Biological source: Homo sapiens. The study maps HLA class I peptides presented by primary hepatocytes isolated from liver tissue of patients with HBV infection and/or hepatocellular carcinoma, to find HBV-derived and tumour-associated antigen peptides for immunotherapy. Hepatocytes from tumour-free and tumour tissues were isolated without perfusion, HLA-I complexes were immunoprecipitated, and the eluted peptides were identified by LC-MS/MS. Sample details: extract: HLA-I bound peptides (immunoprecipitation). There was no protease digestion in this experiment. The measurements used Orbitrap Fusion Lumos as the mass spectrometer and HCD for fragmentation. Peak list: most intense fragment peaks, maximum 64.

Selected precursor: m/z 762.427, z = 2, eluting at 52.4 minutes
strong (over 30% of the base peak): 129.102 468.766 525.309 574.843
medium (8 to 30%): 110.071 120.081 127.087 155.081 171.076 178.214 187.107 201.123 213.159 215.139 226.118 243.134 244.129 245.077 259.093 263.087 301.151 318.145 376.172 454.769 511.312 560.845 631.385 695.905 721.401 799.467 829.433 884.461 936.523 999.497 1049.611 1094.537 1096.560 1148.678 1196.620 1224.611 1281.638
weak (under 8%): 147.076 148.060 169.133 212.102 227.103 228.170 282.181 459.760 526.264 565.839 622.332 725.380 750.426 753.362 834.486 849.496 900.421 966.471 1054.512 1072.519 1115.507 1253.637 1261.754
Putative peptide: LSVKAQTAHIVLED
Certainty: secure
Mods: none | Elemental formula: C67H114N18O22 | Explained intensity: 53% | Cleavages seen: 8 of 13 | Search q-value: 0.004 | Taxon: Homo sapiens | Residues the ladder does not order: L1-S2, V3-K4, A5-A8
Peak assignments: 110.071 imm H, 187.107 SV internal, 201.123 b2, 213.159 IV internal, 215.139 LE-CO internal, 228.170 VK internal, 243.134 LE internal, 245.077 y2-H2O, 263.087 y2, 282.181 b3-H2O, 301.151 AQT internal, 376.172 y3, 459.760 b9-H2O++, 468.766 b9++, 525.309 b10++, 565.839 b11-H2O++, 574.843 b11++, 631.385 b12++, 695.905 b13++, 725.380 y6, 799.467 b8, 936.523 b9, 1049.611 b10, 1096.560 y10, 1148.678 b11, 1261.754 b12